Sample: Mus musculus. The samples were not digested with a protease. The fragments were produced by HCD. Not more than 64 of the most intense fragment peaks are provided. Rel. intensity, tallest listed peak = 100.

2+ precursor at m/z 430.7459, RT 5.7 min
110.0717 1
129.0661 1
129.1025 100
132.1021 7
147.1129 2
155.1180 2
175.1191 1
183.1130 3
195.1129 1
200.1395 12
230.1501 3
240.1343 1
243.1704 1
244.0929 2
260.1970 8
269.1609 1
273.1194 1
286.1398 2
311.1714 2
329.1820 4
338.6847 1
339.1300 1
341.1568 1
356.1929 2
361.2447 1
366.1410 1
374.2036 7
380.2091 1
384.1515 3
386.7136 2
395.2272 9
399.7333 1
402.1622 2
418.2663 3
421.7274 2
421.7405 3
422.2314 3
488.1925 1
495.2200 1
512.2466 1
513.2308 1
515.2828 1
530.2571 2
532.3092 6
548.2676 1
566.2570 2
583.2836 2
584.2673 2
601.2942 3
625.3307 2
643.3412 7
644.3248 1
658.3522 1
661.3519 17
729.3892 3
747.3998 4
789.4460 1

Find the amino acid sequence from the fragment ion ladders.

The precursor m/z of 430.7459 at charge 2+ translates to a neutral mass of 859.477 Da.

y fragments, read from the C-terminus, starting with one water and one proton (19.018):
y1 132.1021: +113.0843 = L/I
y2 260.1970: +128.0949 = K
y3 361.2447: +101.0477 = T
y4 418.2663: +57.0216 = G
y5 532.3092: +114.0429 = N
y6 661.3519: +129.0427 = E
y7 789.4460: +128.0941 = K
From the final y ion to the full peptide (MH+): 71.04 = A

b series read N-terminus first; origin at a proton (1.007):
b2 200.1395: +199.1322 = tentatively A + K, order unknown
b3 329.1820: +129.0425 = E
b ion 601.2942: +272.1122 = a gap that this step does not resolve
b ion 729.3892: +128.0950 = K
Remaining mass between the last b ion and MH+ - H2O: 113.08 = L/I

The match is AKENGTKL (calculated mass 859.476 Da). The ladders do not distinguish L from I.

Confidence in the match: 0.99
What each peak is:
mz,ion
132.1021,y1
183.1130,b2-NH3
200.1395,b2
243.1704,y2-NH3
260.1970,y2
273.1194,int(NGT)
311.1714,b3-H2O
329.1820,b3
356.1929,b7-H2O++
361.2447,y3
386.7136,y7-NH3++
395.2272,y7++
402.1622,int(ENGT)
418.2663,y4
421.7405,prec-H2O++
422.2314,prec-NH3++
515.2828,y5-NH3
532.3092,y5
583.2836,b6-H2O
584.2673,b6-NH3
601.2942,b6
643.3412,y6-H2O
644.3248,y6-NH3
661.3519,y6
729.3892,b7
789.4460,y7